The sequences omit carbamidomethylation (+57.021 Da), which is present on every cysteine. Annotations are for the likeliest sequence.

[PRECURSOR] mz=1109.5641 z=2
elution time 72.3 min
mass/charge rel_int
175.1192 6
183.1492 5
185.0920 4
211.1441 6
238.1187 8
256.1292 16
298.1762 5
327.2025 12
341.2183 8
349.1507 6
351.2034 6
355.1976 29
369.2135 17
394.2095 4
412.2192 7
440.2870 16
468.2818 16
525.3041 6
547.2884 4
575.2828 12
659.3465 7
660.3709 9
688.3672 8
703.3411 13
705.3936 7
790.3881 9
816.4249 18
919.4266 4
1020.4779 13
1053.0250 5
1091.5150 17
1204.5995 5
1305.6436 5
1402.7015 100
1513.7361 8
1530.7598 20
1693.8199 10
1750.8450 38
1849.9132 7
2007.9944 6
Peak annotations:
ion	m/z
y13	1402.7015
y16	1750.8450
int(PSAV)	355.1976
y14	1530.7598
b8	816.4249
y10	1091.5150
b4	369.2135
a5	440.2870
int(PSA)	256.1292
b5	468.2818
y9	1020.4779
int(PSAVGY)	575.2828
y15	1693.8199
y7	790.3881
a7	660.3709
y14-NH3	1513.7361
a4	341.2183
b7	688.3672
int(PSA-H2O)	238.1187
y6	659.3465
int(PSAVG)	412.2192
y17	1849.9132
b2	211.1441
int(GYQ)	349.1507
b6	525.3041
y19	2007.9944
b4-H2O	351.2034
y1	175.1192
y11	1204.5995
a2	183.1492
b3	298.1762
y20++	1053.0250
y12	1305.6436
y8	919.4266
int(PS)	185.0920
Rank 1: IPSAVGYQPTLATEMGGLQER - 0.99
Chemical formula: C96H156N26O32S
Precursor mass error: +1.7 ppm
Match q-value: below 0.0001
Protein's organism: Myxococcus xanthus
Precursor neutral mass: 2217.114 Da
Order not shown by the fragments: G16-E20

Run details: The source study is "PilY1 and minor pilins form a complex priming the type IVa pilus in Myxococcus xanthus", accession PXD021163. Sample from Myxococcus xanthus DK 1622. Sample conditions: strain: DK1622 derivative. Proteins were cut into peptides with trypsin. Instrument used: Q Exactive.